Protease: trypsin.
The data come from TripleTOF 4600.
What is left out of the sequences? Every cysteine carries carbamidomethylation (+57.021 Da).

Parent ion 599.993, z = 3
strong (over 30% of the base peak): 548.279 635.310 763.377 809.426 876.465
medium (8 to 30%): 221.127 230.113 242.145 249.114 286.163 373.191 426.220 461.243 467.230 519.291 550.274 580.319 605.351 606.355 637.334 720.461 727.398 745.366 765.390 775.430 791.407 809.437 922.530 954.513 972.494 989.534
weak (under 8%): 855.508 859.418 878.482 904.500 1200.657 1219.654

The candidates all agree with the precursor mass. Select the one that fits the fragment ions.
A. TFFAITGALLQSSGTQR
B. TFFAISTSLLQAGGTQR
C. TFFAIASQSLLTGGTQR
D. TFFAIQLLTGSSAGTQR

A - TFFAITGALLQSSGTQR. b and y ion matches: 10 for A, 4 for B, 4 for C and 5 for D.

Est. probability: 0.99
Marked peaks: y(4) at 461.24, y(5) at 548.28, y(6) at 635.31, y(7) at 763.38, y(8) at 876.47, y(9) at 989.53, y(15)++ at 775.43, b(4) at 467.23, b(5) at 580.32, b(8) at 809.43, y(7)-H2O at 745.37, y(8)-NH3 at 859.42, y(9)-NH3 at 972.49, y(12)-H2O at 1200.66, b(8)-H2O at 791.41, b(9)-H2O at 904.50, a(2) at 221.13, internal TQ at 230.11